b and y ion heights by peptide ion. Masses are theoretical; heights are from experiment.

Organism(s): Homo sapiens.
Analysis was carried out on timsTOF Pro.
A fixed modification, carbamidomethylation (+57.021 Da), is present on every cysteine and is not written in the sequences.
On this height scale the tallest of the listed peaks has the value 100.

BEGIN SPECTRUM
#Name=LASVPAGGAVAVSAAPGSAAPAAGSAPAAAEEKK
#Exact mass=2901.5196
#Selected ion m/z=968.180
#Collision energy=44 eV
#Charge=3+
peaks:
649.34	100 = y14(2+);
533.29	57 = y4;
272.16	52 = b3;
1359.71	50 = y32(2+);
275.21	46 = y2;
720.38	40 = y16(2+);
1222.68	39 = b15;
823.47	37 = b10;
1080.60	36 = b13;
371.23	35 = b4;
684.86	35 = y15(2+);
955.48	35 = y22(2+);
468.28	35 = b5;
596.34	32 = b7;
1040.54	32 = y24(2+);
1182.61	32 = y28(2+);
724.40	32 = b9;
1154.10	27 = y27(2+);
539.32	26 = b6;
1218.13	25 = y29(2+);
604.33	22 = y5;
1200.62	19 = y13;
1129.58	18 = y12;
1297.67	18 = y14;
1266.66	17 = y30(2+);
1368.71	17 = y15;
1005.02	16 = y23(2+);
1058.55	16 = y11;
840.93	15 = y19(2+);
993.57	15 = b12;
529.78	10 = y11(2+);
894.50	9 = b11;
1316.19	8 = y31(2+);
1439.75	8 = y16;
404.25	7 = y3;
746.40	7 = y7;
843.46	7 = y8;
914.49	7 = y9;
1534.82	7 = b19
END SPECTRUM

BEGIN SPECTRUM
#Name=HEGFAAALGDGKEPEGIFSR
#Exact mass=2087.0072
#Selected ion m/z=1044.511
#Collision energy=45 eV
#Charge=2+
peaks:
805.42	100 = y7;
542.24	97 = b5;
797.39	86 = b8;
471.20	73 = b4;
324.13	65 = b3;
579.32	19 = y5;
854.42	16 = b9;
934.46	16 = y8;
969.44	16 = b10
END SPECTRUM

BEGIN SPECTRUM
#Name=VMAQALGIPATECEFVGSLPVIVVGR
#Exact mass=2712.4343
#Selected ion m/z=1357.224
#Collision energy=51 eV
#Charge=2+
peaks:
784.44	100 = b8;
501.25	91 = b5;
232.14	80 = y2;
430.28	77 = y4;
739.48	64 = y7;
852.57	55 = y8;
614.33	53 = b6;
1095.69	42 = y11;
331.21	28 = y3;
430.21	27 = b4;
1371.80	26 = y13;
1471.69	24 = b14;
543.36	17 = y5;
996.62	15 = y10;
671.35	12 = b7;
952.53	12 = b10;
1242.76	12 = y12
END SPECTRUM

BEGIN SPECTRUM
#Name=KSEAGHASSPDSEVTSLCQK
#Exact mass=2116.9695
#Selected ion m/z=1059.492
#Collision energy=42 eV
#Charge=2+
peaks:
681.33	100 = b7;
1051.51	44 = y9;
1067.48	24 = b11;
610.29	22 = b6;
736.37	21 = y6;
855.40	18 = b9
END SPECTRUM

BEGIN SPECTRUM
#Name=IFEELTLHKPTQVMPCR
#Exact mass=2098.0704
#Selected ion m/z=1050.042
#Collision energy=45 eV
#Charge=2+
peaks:
563.24	100 = y4;
662.31	51 = y5;
432.20	47 = y3;
1111.61	46 = b9;
519.24	38 = b4;
846.46	33 = b7;
632.33	29 = b5;
983.52	29 = b8;
390.20	22 = b3;
988.47	12 = y8;
1253.62	12 = y10;
1116.57	11 = y9;
1467.76	11 = y12
END SPECTRUM

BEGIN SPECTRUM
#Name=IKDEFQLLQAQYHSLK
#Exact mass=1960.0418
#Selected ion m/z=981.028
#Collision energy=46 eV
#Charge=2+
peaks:
486.26	100 = b4;
260.20	59 = y2;
347.23	57 = y3;
987.55	52 = b8;
974.51	47 = y8;
1200.67	47 = y10;
647.35	42 = y5;
484.29	41 = y4;
874.47	32 = b7;
242.19	27 = b2;
761.38	25 = b6;
633.32	24 = b5;
775.41	24 = y6;
1087.59	23 = y9;
846.45	20 = y7;
1701.86	12 = b14;
1115.61	11 = b9
END SPECTRUM

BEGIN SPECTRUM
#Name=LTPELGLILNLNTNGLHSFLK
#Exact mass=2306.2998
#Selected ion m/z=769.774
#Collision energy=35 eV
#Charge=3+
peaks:
934.04	100 = y17(2+);
458.26	86 = y8(2+);
565.80	72 = y10(2+);
679.36	72 = y12(2+);
1047.09	70 = y19(2+);
312.19	46 = b3;
622.34	44 = y11(2+);
877.50	42 = y16(2+);
801.46	40 = y7;
792.45	39 = y14(2+);
631.36	38 = y5;
724.42	32 = b7;
744.44	32 = y6;
494.30	26 = y4;
554.32	24 = b5;
998.56	22 = y18(2+);
508.78	21 = y9(2+);
837.51	21 = b8;
1016.55	21 = y9;
1243.68	19 = y11;
915.50	13 = y8;
1130.60	12 = y10;
848.99	10 = y15(2+);
1470.81	10 = y13
END SPECTRUM